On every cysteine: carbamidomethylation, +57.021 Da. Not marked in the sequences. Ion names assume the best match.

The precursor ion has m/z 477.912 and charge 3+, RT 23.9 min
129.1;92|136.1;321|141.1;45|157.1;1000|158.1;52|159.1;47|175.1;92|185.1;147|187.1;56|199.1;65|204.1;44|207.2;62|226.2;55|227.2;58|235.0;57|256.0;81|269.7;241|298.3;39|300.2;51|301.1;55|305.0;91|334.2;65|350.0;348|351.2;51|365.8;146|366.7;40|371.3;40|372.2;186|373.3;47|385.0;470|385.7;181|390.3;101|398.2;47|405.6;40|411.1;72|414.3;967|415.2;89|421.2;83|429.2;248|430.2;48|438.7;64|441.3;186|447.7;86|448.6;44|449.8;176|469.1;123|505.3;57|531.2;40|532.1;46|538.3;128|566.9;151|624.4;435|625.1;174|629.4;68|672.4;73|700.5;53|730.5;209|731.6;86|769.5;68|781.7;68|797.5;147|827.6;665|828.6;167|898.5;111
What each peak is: 136.1 is imm. Y | 157.1 is a2 or y1-H2O | 175.1 is y1 | 185.1 is b2 | 300.2 is b3 | 365.8 is y6²⁺ | 371.3 is b4 | 390.3 is y3 | 414.3 is y7²⁺ | 449.8 is y8²⁺ | 505.3 is y4 | 566.9 is y10²⁺ | 624.4 is y11²⁺ | 629.4 is b12²⁺ | 730.5 is y6 | 731.6 is y6 isotope | 827.6 is y7 | 828.6 is y7 isotope | 898.5 is y8
Ranking:
  AIDAYAPPKDSQR (near certain, 99%)
PTMs: none; Molecular formula: C62H98N18O21; Explained intensity: 53%; Backbone bonds with an ion: 9 of 12; Protein match: 3',5'-cyclic-nucleotide phosphodiesterase (KEC54_10155, A0A1P8QVM0); Species: Methylorubrum extorquens; Order not fixed by the main ion series: A1-I2, P8-K9, S11-Q12

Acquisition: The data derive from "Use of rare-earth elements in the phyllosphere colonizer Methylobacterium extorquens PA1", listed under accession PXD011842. Sample organism: Methylorubrum extorquens PA1. Sample details: strain: PA1; material: bacterial cells; setting: in planta (Arabidopsis thaliana phyllosphere). Enzymatic digestion was performed using trypsin. Acquisition: HCD on Orbitrap Fusion. Fragment tolerance: 0.5 m/z.